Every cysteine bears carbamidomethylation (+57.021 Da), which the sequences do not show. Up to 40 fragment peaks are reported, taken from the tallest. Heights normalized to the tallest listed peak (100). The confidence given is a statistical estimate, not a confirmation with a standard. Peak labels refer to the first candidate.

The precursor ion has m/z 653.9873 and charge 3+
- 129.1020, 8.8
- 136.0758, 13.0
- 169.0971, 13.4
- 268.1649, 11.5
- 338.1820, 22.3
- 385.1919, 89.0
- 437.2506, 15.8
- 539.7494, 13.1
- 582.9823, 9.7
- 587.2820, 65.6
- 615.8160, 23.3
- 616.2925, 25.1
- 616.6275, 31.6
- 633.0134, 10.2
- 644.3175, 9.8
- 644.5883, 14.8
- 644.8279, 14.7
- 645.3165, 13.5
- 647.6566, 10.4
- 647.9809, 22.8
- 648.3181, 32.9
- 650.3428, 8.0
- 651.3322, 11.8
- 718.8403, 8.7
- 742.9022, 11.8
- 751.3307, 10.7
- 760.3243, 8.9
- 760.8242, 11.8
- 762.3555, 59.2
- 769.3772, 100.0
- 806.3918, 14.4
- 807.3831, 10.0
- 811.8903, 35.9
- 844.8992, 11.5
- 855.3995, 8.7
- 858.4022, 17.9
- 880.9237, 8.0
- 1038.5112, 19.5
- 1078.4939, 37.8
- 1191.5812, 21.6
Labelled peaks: 769.3772 y_6; 385.1919 y_6++; 718.8403 y_12++; 762.3555 y_13++; 811.8903 y_14++; 616.2925 y_16+++; 338.1820 b_3; 437.2506 b_4; 858.4022 b_8; 1078.4939 b_10; 539.7494 b_10++; 1191.5812 b_11; 587.2820 b_11-H2O++; 647.9809 p-H2O+++; 648.3181 p-NH3+++; 268.1649 GIP internal; 136.0758 imm Y; 616.6275 y_16+++ M+1
Putative peptide: ISHVSGYNYGIPHSCIR (prob. 90%)
Formula: C86H130N26O25S
Neutral mass: 1958.940 Da

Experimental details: Recorded for this sample: run type: standard. The method of fragmentation was HCD. Source: synthetic peptides.